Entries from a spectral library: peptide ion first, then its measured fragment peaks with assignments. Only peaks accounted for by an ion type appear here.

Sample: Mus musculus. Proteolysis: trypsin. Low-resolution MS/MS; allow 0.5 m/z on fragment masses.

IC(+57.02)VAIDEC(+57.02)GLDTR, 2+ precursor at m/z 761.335
```text
274.11 | 100 b2
276.15 | 100 y2
352.14 | 30 y6-H2O++
361.14 | 46 y6++
373.17 | 46 b3
444.19 | 51 b4
557.21 | 28 b5
575.20 | 39 y10++
703.37 | 32 y6-H2O
965.36 | 50 y8
1078.43 | 92 y9
1149.50 | 82 y10
```
P(correct): 99%